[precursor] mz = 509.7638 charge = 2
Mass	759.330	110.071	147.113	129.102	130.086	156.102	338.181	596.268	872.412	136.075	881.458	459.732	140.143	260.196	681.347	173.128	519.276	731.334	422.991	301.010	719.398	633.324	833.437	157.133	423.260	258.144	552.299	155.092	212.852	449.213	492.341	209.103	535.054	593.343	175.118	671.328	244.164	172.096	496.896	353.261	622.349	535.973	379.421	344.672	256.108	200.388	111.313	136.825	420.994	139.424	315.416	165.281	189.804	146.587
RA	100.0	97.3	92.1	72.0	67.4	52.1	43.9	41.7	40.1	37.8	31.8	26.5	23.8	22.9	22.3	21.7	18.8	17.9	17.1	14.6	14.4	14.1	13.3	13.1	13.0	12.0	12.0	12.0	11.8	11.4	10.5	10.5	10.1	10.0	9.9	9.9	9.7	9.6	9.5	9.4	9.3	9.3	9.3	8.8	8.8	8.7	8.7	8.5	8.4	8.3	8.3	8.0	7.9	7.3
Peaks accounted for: [(110.071, "immonium H"), (129.102, "y1-18"), (130.086, "y1-17"), (136.075, "immonium Y"), (147.113, "y1"), (260.196, "y2"), (338.181, "b2"), (423.260, "y3"), (449.213, "b3-18"), (552.299, "y4"), (596.268, "b4"), (681.347, "y5"), (731.334, "a5"), (759.330, "b5"), (872.412, "b6"), (881.458, "y6")]
Putative peptide: HK(+72.02)EEYIK - 0.90
Modifications: lactylation on K2 | Elemental formula: C46H71N11O15 | Precursor mass error: -0.1 ppm | Matched intensity: 60% | Precursor neutral mass: 1017.513 Da

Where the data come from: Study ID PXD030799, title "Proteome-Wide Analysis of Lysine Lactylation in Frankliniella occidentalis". Taxon: Frankliniella sp. BIOUG14947-G11. Survey of lysine lactylation across the proteome of the western flower thrips, a vector of plant viruses. Whole thrips proteins were digested and lactylated peptides were enriched with an anti-lactyllysine antibody; there are no experimental groups. The sample: material: whole insect; extract: anti-lactyllysine immunoaffinity enrichment. Protein cleavage by trypsin. Fragment spectra were generated by HCD and measured on Q Exactive HF.